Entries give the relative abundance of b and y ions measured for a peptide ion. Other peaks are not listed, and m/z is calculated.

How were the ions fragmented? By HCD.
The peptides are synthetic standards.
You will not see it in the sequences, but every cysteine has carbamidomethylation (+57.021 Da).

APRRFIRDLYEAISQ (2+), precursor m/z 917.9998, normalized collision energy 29
147.076|31.7 <y1>,234.108|17.3 <y2>,325.198|12.9 <b3>,449.280|32.0 <b7^2+>,506.794|64.3 <b8^2+>,709.389|100.0 <b11^2+>,744.907|28.5 <b12^2+>,755.904|22.9 <y12^2+>,
801.449|34.2 <b13^2+>,823.420|19.2 <y7>,833.955|66.7 <y13^2+>,844.965|57.6 <b14^2+>,1012.580|38.4 <b8>,1354.700|18.1 <y11>

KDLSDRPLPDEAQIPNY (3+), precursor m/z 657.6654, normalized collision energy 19
182.081|5.0 <y1>,244.129|0.3 <b2>,296.124|4.0 <y2>,357.213|0.1 <b3>,393.177|56.6 <y3>,463.259|0.3 <b8^2+>,506.261|2.1 <y4>,569.299|0.4 <b10^2+>,
633.820|0.7 <b11^2+>,634.320|0.6 <y5>,669.338|1.5 <b12^2+>,715.373|0.3 <b6>,733.368|24.0 <b13^2+>,789.910|100.0 <b14^2+>,838.436|3.3 <b15^2+>,895.458|8.3 <b16^2+>,
925.510|0.3 <b8>,1137.590|0.2 <b10>,1266.632|0.1 <b11>,1337.670|0.2 <b12>,1465.728|0.3 <b13>,1578.812|0.1 <b14>

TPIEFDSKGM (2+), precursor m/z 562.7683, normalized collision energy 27
150.058|16.7 <y1>,199.108|26.7 <b2>,207.080|14.2 <y2>,312.192|18.5 <b3>,335.175|7.2 <y3>,422.207|23.7 <y4>,441.234|23.3 <b4>,463.718|8.3 <y8^2+>,
512.244|100.0 <y9^2+>,537.234|8.2 <y5>,588.303|7.5 <b5>,684.302|46.3 <y6>,703.330|13.7 <b6>,790.362|5.5 <b7>,813.345|56.9 <y7>,918.457|9.1 <b8>,
926.429|40.4 <y8>,1023.482|4.2 <y9>

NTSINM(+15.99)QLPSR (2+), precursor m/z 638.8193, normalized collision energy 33
175.119|9.0 <y1>,216.098|43.6 <b2>,262.151|5.1 <y2>,303.130|4.6 <b3>,359.204|100.0 <y3>,374.195|1.3 <y6^2+>,416.214|1.3 <b4>,431.216|5.9 <y7^2+>,
472.288|21.5 <y4>,487.758|1.3 <y8^2+>,530.257|1.1 <b5>,531.274|1.1 <y9^2+>,581.798|0.8 <y10^2+>,600.346|20.2 <y5>,677.292|1.2 <b6>,747.382|14.0 <y6>,
805.351|1.1 <b7>,861.425|49.5 <y7>,918.435|0.9 <b8>,974.509|14.5 <y8>,1061.541|24.6 <y9>

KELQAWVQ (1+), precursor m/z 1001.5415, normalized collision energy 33
147.076|21.9 <y1>,246.145|24.0 <y2>,258.145|17.8 <b2>,432.224|8.0 <y3>,503.261|5.2 <y4>,570.325|78.1 <b5>,631.320|4.8 <y5>,756.404|93.6 <b6>,
855.472|100.0 <b7>

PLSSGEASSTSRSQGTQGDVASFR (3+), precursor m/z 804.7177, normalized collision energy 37
175.119|42.0 <y1>,211.144|26.4 <b2>,298.176|18.0 <b3>,322.187|6.4 <y2>,409.219|12.8 <y3>,480.257|13.9 <y4>,579.325|100.0 <y5>,694.352|6.2 <y6>,
748.366|7.4 <y14^2+>,751.373|15.0 <y7>,879.432|7.9 <y8>,1037.501|11.5 <y10>,1165.560|6.0 <y11>,1252.592|9.3 <y12>

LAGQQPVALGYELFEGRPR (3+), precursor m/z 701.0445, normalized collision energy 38
175.119|12.2 <y1>,185.128|38.4 <b2>,242.150|10.0 <b3>,243.151|2.6 <y4^2+>,272.172|33.2 <y2>,370.208|10.2 <b4>,381.206|1.1 <y6^2+>,428.273|1.4 <y3>,
437.748|4.2 <y7^2+>,485.294|17.7 <y4>,498.267|3.8 <b5>,502.270|2.2 <y8^2+>,583.801|3.6 <y9^2+>,612.312|20.6 <y10^2+>,614.337|4.0 <y5>,668.854|15.7 <y11^2+>,
704.373|29.0 <y12^2+>,753.907|13.9 <y13^2+>,761.405|6.2 <y6>,802.433|100.0 <y14^2+>,866.462|8.7 <y15^2+>,874.489|6.2 <y7>,959.003|12.8 <y17^2+>,994.521|5.9 <y18^2+>,
1003.532|5.3 <y8>,1166.595|3.5 <y9>,1223.617|8.9 <y10>,1336.701|4.3 <y11>,1407.738|5.8 <y12>,1506.806|1.1 <y13>,1603.859|1.5 <y14>

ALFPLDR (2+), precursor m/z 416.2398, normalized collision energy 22
175.119|2.9 <y1>,185.128|34.4 <b2>,250.645|19.8 <y4^2+>,290.146|0.9 <y2>,324.179|66.2 <y5^2+>,332.197|9.7 <b3>,380.721|0.6 <y6^2+>,403.230|4.8 <y3>,
429.250|0.2 <b4>,500.283|100.0 <y4>,647.351|59.6 <y5>,760.435|0.7 <y6>

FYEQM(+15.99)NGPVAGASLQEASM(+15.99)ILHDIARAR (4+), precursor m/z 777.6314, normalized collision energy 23
175.119|10.7 <y1>,311.139|23.5 <b2>,440.182|9.6 <b3>,542.951|8.0 <y14^3+>,568.240|14.0 <b4>,580.646|7.8 <y15^3+>,609.656|18.1 <y16^3+>,649.854|8.2 <y11^2+>,
652.342|14.6 <y18^3+>,676.021|20.2 <y19^3+>,685.372|33.2 <y12^2+>,715.276|8.7 <b5>,741.395|17.2 <y21^3+>,749.893|44.5 <y13^2+>,760.402|24.2 <y22^3+>,798.417|12.1 <y23^3+>,
813.923|84.2 <y14^2+>,829.319|5.9 <b6>,838.464|4.4 <y7>,847.428|12.5 <y24^3+>,870.465|29.5 <y15^2+>,886.340|25.8 <b7>,890.115|9.3 <y25^3+>,913.981|56.9 <y16^2+>,
933.129|4.4 <y26^3+>,949.499|35.5 <y17^2+>,978.010|100.0 <y18^2+>,1013.529|52.4 <y19^2+>,1082.461|9.4 <b9>,1140.100|4.8 <y22^2+>,1153.498|6.6 <b10>

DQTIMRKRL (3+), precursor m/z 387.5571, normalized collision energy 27
132.102|2.8 <y1>,244.093|8.7 <b2>,286.703|1.1 <y4^2+>,288.203|0.5 <y2>,345.140|0.9 <b3>,352.223|8.9 <y5^2+>,408.765|13.8 <y6^2+>,416.298|0.8 <y3>,
459.289|100.0 <y7^2+>,523.319|5.7 <y8^2+>

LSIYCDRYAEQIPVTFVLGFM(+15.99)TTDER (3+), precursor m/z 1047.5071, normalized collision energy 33
175.119|28.4 <y1>,201.123|22.4 <b2>,304.162|100.0 <y2>,314.207|3.9 <b3>,419.188|8.8 <y3>,477.271|2.7 <b4>,520.236|14.5 <y4>,571.769|2.4 <b9^2+>,
621.284|21.9 <y5>,636.290|12.8 <b10^2+>,700.319|27.8 <b11^2+>,756.861|6.9 <b12^2+>,768.319|11.6 <y6>,805.388|3.5 <b13^2+>,915.388|20.2 <y7>,972.409|82.9 <y8>,
1071.493|10.7 <b8>,1085.493|43.5 <y9>,1142.530|14.5 <b9>,1184.562|17.3 <y10>,1271.573|43.3 <b10>,1331.630|9.7 <y11>,1332.625|9.8 <y22^2+>,1399.631|54.1 <b11>,
1432.678|10.6 <y12>,1512.715|63.8 <b12>,1628.799|14.2 <y14>,1708.836|2.7 <b14>

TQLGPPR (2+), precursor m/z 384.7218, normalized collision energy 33
175.119|15.6 <y1>,230.114|40.0 <b2>,272.172|5.8 <y2>,369.224|15.0 <y3>,426.246|71.3 <y4>,539.330|100.0 <y5>,667.389|3.8 <y6>

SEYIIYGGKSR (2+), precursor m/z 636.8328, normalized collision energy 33
175.119|30.1 <y1>,217.082|65.7 <b2>,262.151|3.4 <y2>,334.180|5.0 <y6^2+>,380.145|100.0 <b3>,390.246|5.7 <y3>,390.722|3.1 <y7^2+>,447.264|9.3 <y8^2+>,
447.267|9.3 <y4>,493.229|26.0 <b4>,504.289|50.0 <y5>,606.313|12.4 <b5>,667.352|75.8 <y6>,780.436|56.0 <y7>,893.520|13.1 <y8>